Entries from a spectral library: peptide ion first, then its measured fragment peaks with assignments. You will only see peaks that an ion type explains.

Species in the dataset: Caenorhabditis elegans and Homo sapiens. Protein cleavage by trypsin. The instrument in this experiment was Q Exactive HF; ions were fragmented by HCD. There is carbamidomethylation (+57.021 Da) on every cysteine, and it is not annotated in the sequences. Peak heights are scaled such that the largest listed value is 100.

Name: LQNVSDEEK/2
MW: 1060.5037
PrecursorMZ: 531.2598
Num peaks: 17
84.045 10 imm E-18
84.081 23 imm K-17
86.097 100 imm L/I
101.071 10 imm Q
129.102 42 y1-18
130.087 22 y1-17
147.113 52 y1
225.124 14 b2-17
242.150 27 b2
258.145 14 y2-18
276.155 11 y2
339.166 10 b3-17
387.188 10 y3-18
465.712 12 y8-18^2
706.329 10 y6
820.367 22 y7
931.395 10 y8-17
Confidence in the match: firm, 99%

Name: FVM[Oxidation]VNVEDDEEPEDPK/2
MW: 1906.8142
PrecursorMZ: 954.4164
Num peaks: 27
147.113 15 y1
186.124 8 int(VN-28)
214.119 11 int(VN)
219.116 32 int(VM[Oxidation]-28)
219.149 31 a2
226.155 12 y2-18
244.166 100 y2
247.111 28 int(VM[Oxidation])
247.144 35 b2
330.182 9 b3-64
342.130 39 int(PED)
359.192 9 y3
394.179 92 b3
460.222 13 int(VM[Oxidation]VN)
489.147 7 int(EDDE)
493.246 9 b4
567.278 9 y5-18
585.289 69 y5
590.263 7 b5-17
607.285 8 b5
714.333 8 y6
958.401 8 y8
1073.422 12 y9
1202.464 21 y10
1301.538 11 y11
1415.586 20 y12
1514.654 13 y13
Confidence in the match: firm, 99%